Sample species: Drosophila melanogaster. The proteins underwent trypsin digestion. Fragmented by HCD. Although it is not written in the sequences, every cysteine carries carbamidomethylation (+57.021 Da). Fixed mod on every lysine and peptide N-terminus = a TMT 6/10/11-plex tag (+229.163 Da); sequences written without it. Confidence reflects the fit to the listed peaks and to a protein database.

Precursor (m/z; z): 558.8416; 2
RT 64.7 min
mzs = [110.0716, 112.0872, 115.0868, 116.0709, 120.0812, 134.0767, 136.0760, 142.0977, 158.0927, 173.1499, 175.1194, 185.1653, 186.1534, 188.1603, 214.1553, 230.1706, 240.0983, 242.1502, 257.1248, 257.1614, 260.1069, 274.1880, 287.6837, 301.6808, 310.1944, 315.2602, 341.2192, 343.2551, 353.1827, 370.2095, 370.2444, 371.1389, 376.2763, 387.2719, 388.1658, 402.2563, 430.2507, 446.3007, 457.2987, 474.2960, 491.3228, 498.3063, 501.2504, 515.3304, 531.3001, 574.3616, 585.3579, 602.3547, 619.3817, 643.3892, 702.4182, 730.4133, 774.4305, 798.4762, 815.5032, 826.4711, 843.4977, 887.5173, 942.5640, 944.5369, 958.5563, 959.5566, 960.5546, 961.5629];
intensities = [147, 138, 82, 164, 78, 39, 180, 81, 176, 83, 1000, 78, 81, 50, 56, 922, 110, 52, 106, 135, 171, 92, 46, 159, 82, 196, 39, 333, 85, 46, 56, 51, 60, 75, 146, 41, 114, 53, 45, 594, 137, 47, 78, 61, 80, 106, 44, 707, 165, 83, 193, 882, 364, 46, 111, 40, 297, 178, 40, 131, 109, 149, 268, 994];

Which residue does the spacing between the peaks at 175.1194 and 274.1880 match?
The residue mass of valine (V) is 99.0684, which matches the gap of 99.0686.

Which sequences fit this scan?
{"LMQQLVR": "confident, 99%"}

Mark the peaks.
  112.09 immonium R-NH3
  158.09 y1-NH3
  175.12 y1
  214.16 int(QL-CO)
  230.17 whole tag
  242.15 int(QL)
  257.12 int(QQ)
  257.16 y2-NH3
  260.11 int(MQ)
  274.19 y2
  315.26 a1
  341.22 int(QLV)
  343.26 b1
  370.21 int(QQL)
  370.24 y3-NH3
  387.27 y3
  388.17 int(MQQ)
  446.30 a2
  474.30 b2
  498.31 y4-NH3
  501.25 int(MQQL)
  515.33 y4
  574.36 a3
  602.35 b3
  643.39 y5
  702.42 a4
  730.41 b4
  774.43 y6
  815.50 a5
  826.47 b5-NH3
  843.50 b5
  942.56 b6

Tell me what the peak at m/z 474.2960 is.
The peak at m/z 474.2960 belongs to b2, i.e. the first 2 residues (LM), charge 1+.

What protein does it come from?
Chromatin assembly factor 1, p180 subunit (Caf1-180, Q9W3D1), residues 963 to 969 (not unique: other genes encoding it, 1).

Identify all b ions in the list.
b1, b2, b3, b4, b5 and b6.

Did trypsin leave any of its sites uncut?
The peptide contains none.